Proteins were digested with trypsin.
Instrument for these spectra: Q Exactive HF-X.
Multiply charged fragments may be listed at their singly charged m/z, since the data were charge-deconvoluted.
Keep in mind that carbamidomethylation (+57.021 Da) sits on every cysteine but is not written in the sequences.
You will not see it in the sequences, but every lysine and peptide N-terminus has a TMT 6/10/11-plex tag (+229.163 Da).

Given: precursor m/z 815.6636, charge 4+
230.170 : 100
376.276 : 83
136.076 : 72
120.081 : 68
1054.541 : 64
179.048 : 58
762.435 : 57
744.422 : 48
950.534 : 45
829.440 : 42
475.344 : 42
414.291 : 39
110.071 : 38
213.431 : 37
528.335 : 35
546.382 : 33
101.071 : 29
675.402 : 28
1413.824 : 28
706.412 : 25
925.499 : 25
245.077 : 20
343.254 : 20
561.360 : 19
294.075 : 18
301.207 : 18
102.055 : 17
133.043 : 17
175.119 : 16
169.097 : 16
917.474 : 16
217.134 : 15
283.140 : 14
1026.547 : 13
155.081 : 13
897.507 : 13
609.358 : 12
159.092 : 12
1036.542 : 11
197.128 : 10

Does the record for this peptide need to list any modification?
No.

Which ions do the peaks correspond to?
101.071 -> Imm-Q, 102.055 -> Imm-E, 120.081 -> Imm-F, 133.043 -> Imm-C(cam), 136.076 -> Imm-Y, 230.170 -> whole tag, 245.077 -> int ED, 343.254 -> b(1), 376.276 -> y(1), 414.291 -> b(2), 475.344 -> y(2), 546.382 -> y(3), 561.360 -> b(3), 675.402 -> b(4), 706.412 -> y(4), 744.422 -> b(5)-H2O, 762.435 -> b(5), 897.507 -> a(6), 925.499 -> b(6), 950.534 -> y(6), 1026.547 -> a(7), 1054.541 -> b(7)

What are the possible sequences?
IAFNSYELGSLQAEDEANQPFCAVK 0.99